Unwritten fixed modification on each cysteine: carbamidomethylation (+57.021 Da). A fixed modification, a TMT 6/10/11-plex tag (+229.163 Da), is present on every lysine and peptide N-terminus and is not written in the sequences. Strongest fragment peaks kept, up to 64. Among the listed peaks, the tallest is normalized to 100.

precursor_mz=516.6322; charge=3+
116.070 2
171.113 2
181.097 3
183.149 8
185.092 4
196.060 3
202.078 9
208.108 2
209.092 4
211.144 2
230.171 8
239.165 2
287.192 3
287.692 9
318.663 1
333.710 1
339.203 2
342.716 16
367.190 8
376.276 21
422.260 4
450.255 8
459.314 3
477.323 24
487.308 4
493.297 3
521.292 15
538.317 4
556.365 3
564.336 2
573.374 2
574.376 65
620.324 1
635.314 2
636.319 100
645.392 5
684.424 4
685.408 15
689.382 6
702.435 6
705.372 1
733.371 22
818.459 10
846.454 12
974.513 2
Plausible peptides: {"GYADPIQPTK": "very high, 99%"}
Modified residues: only the fixed ones
Molecular formula: C65[13C]8H116N14[15N]2O20
Calculated mass: 1546.8761 Da
Precursor mass error: -0.9 ppm
Share of listed intensity explained: 85%
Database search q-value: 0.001
Peaks accounted for: 183.149: int. PI-CO, 211.144: int. PI, 230.171: cleaved tag, 239.165: y2++, 287.192: b1, 287.692: y3++, 339.203: int. PIQ, 342.716: y4-H2O++, 376.276: y1, 422.260: a2, 450.255: b2, 459.314: y2-H2O, 477.323: y2, 493.297: a3, 521.292: b3, 556.365: y3-H2O, 574.376: y3, 636.319: b4, 684.424: y4-H2O, 685.408: y4-NH3, 702.435: y4, 705.372: a5, 733.371: b5, 818.459: a6, 846.454: b6, 974.513: b7

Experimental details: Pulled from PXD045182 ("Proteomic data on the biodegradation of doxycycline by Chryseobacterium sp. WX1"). The biological source of the sample is Chryseobacterium sp. P567. Sample details: strain: WX1; material: cells; time: 24 h; medium: doxycycline degradation medium. Protease: trypsin. Fragmentation was carried out by HCD, with Orbitrap Exploris 480 as the instrument.